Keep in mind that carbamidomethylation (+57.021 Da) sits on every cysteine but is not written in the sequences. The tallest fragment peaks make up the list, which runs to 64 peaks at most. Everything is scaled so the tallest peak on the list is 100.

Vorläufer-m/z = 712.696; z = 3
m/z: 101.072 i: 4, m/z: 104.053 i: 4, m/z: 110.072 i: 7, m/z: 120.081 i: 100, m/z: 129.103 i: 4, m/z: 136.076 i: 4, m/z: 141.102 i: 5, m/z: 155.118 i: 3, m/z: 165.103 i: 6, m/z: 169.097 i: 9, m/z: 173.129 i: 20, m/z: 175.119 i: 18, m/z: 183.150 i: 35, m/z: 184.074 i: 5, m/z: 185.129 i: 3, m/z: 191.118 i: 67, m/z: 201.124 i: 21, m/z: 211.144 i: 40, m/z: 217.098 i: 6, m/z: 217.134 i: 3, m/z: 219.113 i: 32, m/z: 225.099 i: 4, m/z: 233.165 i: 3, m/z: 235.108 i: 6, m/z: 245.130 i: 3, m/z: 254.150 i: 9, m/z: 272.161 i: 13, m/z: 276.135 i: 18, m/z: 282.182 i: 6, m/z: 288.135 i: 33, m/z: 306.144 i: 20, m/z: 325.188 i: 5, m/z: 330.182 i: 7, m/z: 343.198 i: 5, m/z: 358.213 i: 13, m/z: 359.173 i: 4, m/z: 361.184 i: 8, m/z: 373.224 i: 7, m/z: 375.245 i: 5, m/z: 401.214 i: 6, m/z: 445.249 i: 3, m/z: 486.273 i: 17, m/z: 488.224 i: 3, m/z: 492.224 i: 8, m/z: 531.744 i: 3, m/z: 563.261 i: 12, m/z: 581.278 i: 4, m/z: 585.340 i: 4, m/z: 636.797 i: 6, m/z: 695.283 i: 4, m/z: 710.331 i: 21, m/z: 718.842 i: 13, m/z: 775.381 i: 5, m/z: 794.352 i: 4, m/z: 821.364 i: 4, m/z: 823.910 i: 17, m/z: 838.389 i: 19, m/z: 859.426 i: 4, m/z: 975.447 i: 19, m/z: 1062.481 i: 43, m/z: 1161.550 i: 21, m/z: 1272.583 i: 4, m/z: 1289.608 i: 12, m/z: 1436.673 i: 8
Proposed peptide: AFSLAPLFQVSHQFAMGER - 0.99
Chemical formula: C98H146N26O26S; Source protein: Mitochondrial import receptor subunit tom40 (tom40, P24391); Position in protein: 72-90; Organism: Neurospora crassa; Observed mass: 2135.066 Da; Residues the ladder does not order: A1-F2, G17-E18
Fragment assignments: 101.07 is immonium Q; 104.05 is immonium M; 110.07 is immonium H; 120.08 is immonium F; 141.10 is AP-28 internal; 169.10 is AP internal; 173.13 is SL-28 internal; 175.12 is y1; 183.15 is PL-28 internal; 185.13 is LA internal; 191.12 is a2; 201.12 is SL internal; 211.14 is PL internal; 217.10 is FS-18 internal; 219.11 is b2; 225.10 is SH internal; 235.11 is FS internal; 254.15 is SLA-18 internal; 272.16 is SLA internal; 276.14 is FQ internal; 282.18 is LAP internal; 288.14 is b3-18; 306.14 is b3; 358.21 is PLF internal; 361.18 is y3; 486.27 is PLFQ internal; 488.22 is y8^2; 492.22 is y4; 531.74 is y9^2; 563.26 is y5; 581.28 is y10^2; 585.34 is PLFQV internal; 636.80 is y11-17^2; 710.33 is y6; 718.84 is y12^2; 775.38 is y13^2; 821.36 is y7-17; 823.91 is y14^2; 838.39 is y7; 859.43 is y15^2; 975.45 is y8; 1062.48 is y9; 1161.55 is y10; 1272.58 is y11-17; 1289.61 is y11; 1436.67 is y12

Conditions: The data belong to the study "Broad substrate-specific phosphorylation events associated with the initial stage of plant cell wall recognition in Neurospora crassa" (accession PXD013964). Taxonomy: Neurospora crassa. Proteins were cut into peptides with trypsin. MS/MS acquired on Q Exactive.